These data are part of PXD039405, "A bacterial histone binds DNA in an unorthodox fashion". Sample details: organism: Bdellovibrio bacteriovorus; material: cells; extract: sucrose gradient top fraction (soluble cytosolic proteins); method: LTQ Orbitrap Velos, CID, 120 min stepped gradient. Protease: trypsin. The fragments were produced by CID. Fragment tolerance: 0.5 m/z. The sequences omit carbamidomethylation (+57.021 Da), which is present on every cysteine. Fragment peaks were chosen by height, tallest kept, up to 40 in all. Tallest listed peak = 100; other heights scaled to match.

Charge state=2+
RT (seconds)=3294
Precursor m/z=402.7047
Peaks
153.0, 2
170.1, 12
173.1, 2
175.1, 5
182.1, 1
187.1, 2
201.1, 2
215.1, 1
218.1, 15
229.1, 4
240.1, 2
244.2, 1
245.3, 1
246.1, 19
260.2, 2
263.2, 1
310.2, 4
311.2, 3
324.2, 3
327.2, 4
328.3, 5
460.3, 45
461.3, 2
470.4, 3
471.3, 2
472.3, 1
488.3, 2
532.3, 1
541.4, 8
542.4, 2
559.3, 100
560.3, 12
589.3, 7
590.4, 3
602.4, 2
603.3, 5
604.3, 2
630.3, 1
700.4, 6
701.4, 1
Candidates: {"MNLEAAR": "70%", "NMVDGIR": "10%", "other": "20%"}
More than one sequence is compatible with the scan.
Measured neutral mass: 803.395 Da
Assigned peaks under the best match: 175.1 [y(1)+], 218.1 [a(2)+], 246.1 [b(2)+ or y(2)+], 470.4 [b(4)-H2O+], 559.3 [y(5)+], 560.3 [y(5)+ M+1], 602.4 [a(6)+]